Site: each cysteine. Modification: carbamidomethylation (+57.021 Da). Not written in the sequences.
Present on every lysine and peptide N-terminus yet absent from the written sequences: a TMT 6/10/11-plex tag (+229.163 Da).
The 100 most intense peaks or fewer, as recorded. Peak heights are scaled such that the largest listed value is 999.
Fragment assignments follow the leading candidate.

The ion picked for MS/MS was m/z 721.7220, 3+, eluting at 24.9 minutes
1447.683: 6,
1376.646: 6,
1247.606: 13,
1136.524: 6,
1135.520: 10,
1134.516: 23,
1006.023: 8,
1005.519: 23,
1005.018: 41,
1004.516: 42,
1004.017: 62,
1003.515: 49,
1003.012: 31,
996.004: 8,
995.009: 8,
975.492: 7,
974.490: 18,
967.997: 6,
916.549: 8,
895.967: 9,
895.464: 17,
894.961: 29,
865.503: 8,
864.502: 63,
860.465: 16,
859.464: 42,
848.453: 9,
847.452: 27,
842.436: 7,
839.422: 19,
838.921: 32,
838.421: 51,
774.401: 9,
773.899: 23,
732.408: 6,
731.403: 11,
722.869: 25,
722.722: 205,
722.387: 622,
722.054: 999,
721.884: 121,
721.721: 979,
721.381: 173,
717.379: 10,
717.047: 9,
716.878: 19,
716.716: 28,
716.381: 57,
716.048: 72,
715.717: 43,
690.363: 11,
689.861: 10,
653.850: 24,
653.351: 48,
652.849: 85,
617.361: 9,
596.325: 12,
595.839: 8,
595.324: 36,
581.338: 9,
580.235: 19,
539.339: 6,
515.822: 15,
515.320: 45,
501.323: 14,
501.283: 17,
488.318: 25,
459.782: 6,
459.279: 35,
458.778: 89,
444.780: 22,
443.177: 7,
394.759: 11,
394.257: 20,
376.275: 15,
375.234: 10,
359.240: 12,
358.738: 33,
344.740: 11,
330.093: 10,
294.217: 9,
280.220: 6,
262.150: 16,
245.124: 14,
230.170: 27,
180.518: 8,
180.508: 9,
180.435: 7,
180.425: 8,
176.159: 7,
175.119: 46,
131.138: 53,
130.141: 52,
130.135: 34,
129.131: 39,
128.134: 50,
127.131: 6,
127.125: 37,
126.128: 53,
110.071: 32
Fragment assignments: 175.119 y1 +R; 262.150 y2 +S; 375.234 y3 +I; 488.318 y4 +L; 617.361 y5 +E; 731.403 y6 +N; 859.464 y7 +Q; 974.490 y8 +D; 1134.516 y9 +C; 1247.606 y10 +I; 1376.646 y11 +E; 1447.683 y12 +A; 294.217 b1++ +K; 358.738 b2++ +E; 394.257 b3++ +A; 916.549 b4 +E; 458.778 b4++; 515.320 b5++ +I; 652.849 b7++ +CD; 773.899 b9++ +QN; 838.421 b10++ +E; 894.961 b11++ +L; 245.124 y2-NH3; 842.436 y7-NH3; 715.717 p-H2O+++; 716.048 p-NH3+++; 721.721 p+++; 230.170 tag ion; 126.128 tag reporter; 127.125 tag reporter; 127.131 tag reporter; 128.134 tag reporter; 129.131 tag reporter; 130.135 tag reporter; 130.141 tag reporter; 131.138 tag reporter; 359.240 b2++ iso1; 394.759 b3++ iso1; 459.279 b4++ iso1; 459.782 b4++ iso2; 515.822 b5++ iso1; 653.351 b7++ iso1; 653.850 b7++ iso2; 716.381 p-NH3+++ iso1; 716.716 p-NH3+++ iso2; 717.047 p-NH3+++ iso3; 722.054 p+++ iso1; 722.387 p+++ iso2; 722.722 p+++ iso3; 732.408 y6 iso1; 774.401 b9++ iso1; 838.921 b10++ iso1; 839.422 b10++ iso2; 860.465 y7 iso1; 895.464 b11++ iso1; 895.967 b11++ iso2; 975.492 y8 iso1; 1135.520 y9 iso1; 1136.524 y9 iso2
ID: KEAEICDQNELISR
P(correct): 99%
Close rivals: -
Theoretical neutral mass: 2162.1407 Da
Bonds covered: 13 of 13
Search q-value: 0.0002
From protein: Chemotaxis protein (DQK91_12130, A0A6P1ZGZ8)
Residues: 168-181

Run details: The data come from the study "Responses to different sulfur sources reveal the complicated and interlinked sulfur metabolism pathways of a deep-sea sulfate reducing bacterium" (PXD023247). The sample is from Oceanidesulfovibrio marinus. The sample: run type: fraction series; strain: CS1; material: cells. Cleaved with trypsin. These are HCD spectra acquired on Q Exactive Plus.